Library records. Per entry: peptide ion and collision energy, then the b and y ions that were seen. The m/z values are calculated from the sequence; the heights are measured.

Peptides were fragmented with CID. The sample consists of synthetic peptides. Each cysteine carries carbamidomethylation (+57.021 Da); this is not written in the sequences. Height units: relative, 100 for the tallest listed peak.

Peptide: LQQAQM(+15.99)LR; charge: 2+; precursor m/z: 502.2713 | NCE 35
175.1190 4 y1
242.1499 33 b2
282.1521 1 y4²⁺
288.2030 6 y2
317.6707 1 y5²⁺
370.2085 10 b3
381.7000 5 y6²⁺
435.2384 8 y3
441.2456 7 b4
445.7293 11 y7²⁺
563.2970 16 y4
569.3042 3 b5
634.3341 30 y5
716.3396 3 b6
762.3927 100 y6
829.4236 6 b7
890.4512 1 y7

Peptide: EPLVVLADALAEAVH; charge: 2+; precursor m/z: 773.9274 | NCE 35
227.1026 1 b2
255.1452 1 y2
326.1823 6 y3
439.2551 7 b4
455.2249 14 y4
526.2620 35 y5
538.3235 12 b5
604.3377 2 y12²⁺
639.3461 19 y6
651.4076 15 b6
660.8797 7 y13²⁺
710.3832 15 y7
722.4447 10 b7
825.4101 58 y8
837.4716 4 b8
896.4472 80 y9
908.5088 5 b9
1009.5313 100 y10
1021.5928 9 b10
1092.6299 10 b11
1108.5997 73 y11
1207.6681 7 y12
1221.6725 3 b12
1292.7096 3 b13
1391.7781 4 b14

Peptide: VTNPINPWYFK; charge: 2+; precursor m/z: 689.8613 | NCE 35
201.1234 1 b2
294.1812 3 y2
315.1663 6 b3
370.6920 1 y5²⁺
412.2191 1 b4
427.7134 1 y6²⁺
457.2445 5 y3
484.2554 1 y7²⁺
525.3031 4 b5
532.7818 13 y8²⁺
589.8033 100 y9²⁺
639.3461 12 b6
640.3271 12 y10²⁺
643.3239 1 y4
736.3988 1 b7
740.3766 27 y5
854.4196 19 y6
922.4781 3 b8
967.5036 4 y7
1064.5564 74 y8
1085.5415 4 b9
1178.5994 16 y9
1232.6099 2 b10
1279.6470 1 y10

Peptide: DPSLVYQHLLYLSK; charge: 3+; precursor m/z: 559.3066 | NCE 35
174.1181 1 y3²⁺
213.0870 10 b2
234.1448 2 y2
300.1190 8 b3
312.1918 1 y5²⁺
347.2289 1 y3
413.2031 7 b4
437.2633 6 y7²⁺
470.7298 5 b8²⁺
501.2926 4 y8²⁺
510.2922 6 y4
512.2715 13 b5
527.2719 3 b9²⁺
582.8242 46 y9²⁺
583.8138 32 b10²⁺
623.3763 9 y5
632.3585 87 y10²⁺
665.3455 1 b11²⁺
675.3348 2 b6
688.9005 29 y11²⁺
721.8876 1 b12²⁺
732.4165 100 y12²⁺
736.4603 6 y6
765.4036 1 b13²⁺
780.9429 3 y13²⁺
803.3934 1 b7
873.5193 6 y7
940.4523 1 b8
1001.5778 1 y8
1053.5364 1 b9
1164.6411 2 y9
1166.6205 1 b10
1263.7096 1 y10
1329.6837 1 b11

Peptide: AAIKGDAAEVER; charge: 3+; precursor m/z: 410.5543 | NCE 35
143.0815 10 b2
175.1190 13 y1
202.1186 9 y3²⁺
221.1446 1 b5²⁺
256.1656 4 b3
266.6399 16 y4²⁺
278.6581 2 b6²⁺
302.1585 13 y5²⁺
304.1616 35 y2
314.1767 9 b7²⁺
337.6770 2 y6²⁺
349.6952 40 b8²⁺
384.2605 4 b4
395.1905 4 y7²⁺
403.2299 100 y3
414.2165 1 b9²⁺
423.7012 2 y8²⁺
441.2820 1 b5
463.7507 16 b10²⁺
487.7487 4 y9²⁺
528.2720 5 b11²⁺
532.2725 82 y4
544.2908 73 y10²⁺
556.3090 6 b6
579.8093 7 y11²⁺
603.3097 4 y5
627.3461 56 b7
674.3468 1 y6
698.3832 37 b8
827.4258 15 b9
846.3952 1 y8

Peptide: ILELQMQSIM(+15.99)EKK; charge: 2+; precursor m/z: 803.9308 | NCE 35
227.1754 3 b2
275.2078 10 y2
356.2180 30 b3
376.2046 1 y6²⁺
404.2504 6 y3
440.2339 4 y7²⁺
469.3021 17 b4
505.7541 2 y8²⁺
551.2858 27 y4
569.7834 6 y9²⁺
597.3607 13 b5
626.3254 63 y10²⁺
664.3698 14 y5
690.8467 100 y11²⁺
728.4011 21 b6
747.3887 40 y12²⁺
751.4019 49 y6
856.4597 12 b7
879.4604 33 y7
943.4918 10 b8
1010.5009 79 y8
1056.5758 10 b9
1138.5594 42 y9
1203.6112 7 b10
1251.6436 16 y10
1332.6538 12 b11
1380.6862 14 y11
1460.7488 11 b12

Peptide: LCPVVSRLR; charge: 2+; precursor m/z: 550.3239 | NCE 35
175.1190 5 y1
266.1717 1 y4²⁺
274.1220 12 b2
288.2030 3 y2
315.7059 1 y5²⁺
365.2401 1 y6²⁺
371.1747 1 b3
406.7260 1 b7²⁺
413.7665 100 y7²⁺
444.3041 1 y3
463.2680 1 b8²⁺
470.2432 2 b4
493.7818 18 y8²⁺
531.3362 9 y4
569.3116 1 b5
630.4045 9 y5
656.3436 1 b6
729.4730 3 y6
812.4447 6 b7
826.5258 43 y7
925.5288 10 b8
986.5564 1 y8

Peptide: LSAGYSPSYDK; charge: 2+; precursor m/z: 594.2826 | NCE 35
201.1234 16 b2
262.1397 5 y2
272.1605 2 b3
305.1476 1 y5²⁺
329.1819 6 b4
425.2031 3 y3
430.1953 6 y7²⁺
458.7060 1 y8²⁺
492.2453 29 b5
494.2245 34 y9²⁺
512.2351 2 y4
537.7405 10 y10²⁺
579.2773 8 b6
609.2878 37 y5
676.3301 1 b7
696.3199 100 y6
763.3621 2 b8
859.3832 34 y7
916.4047 62 y8
926.4254 5 b9
987.4418 97 y9
1041.4524 5 b10
1074.4739 18 y10

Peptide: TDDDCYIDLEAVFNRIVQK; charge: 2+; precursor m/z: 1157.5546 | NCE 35
332.1089 1 b3
374.2398 5 y3
447.1358 5 b4
487.3239 4 y4
602.3458 3 y10²⁺
607.1664 5 b5
643.4250 8 y5
658.8879 5 y11²⁺
716.4014 3 y12²⁺
757.4679 19 y6
770.2297 12 b6
772.9434 2 y13²⁺
854.4750 8 y14²⁺
883.3138 13 b7
904.5363 78 y7
914.3964 4 b15²⁺
934.4904 100 y15²⁺
970.9384 4 b16²⁺
998.3408 29 b8
1003.6047 36 y8
1020.4726 4 b17²⁺
1074.6418 66 y9
1084.5018 7 b18²⁺
1107.0308 3 y18²⁺
1203.6844 46 y10
1240.4674 9 b10
1311.5045 10 b11
1316.7686 99 y11
1410.5730 8 b12
1431.7954 69 y12
1544.8795 24 y13
1557.6414 2 b13
1671.6843 1 b14
1707.9429 8 y14
1827.7854 7 b15
1867.9735 1 y15
1940.8695 13 b16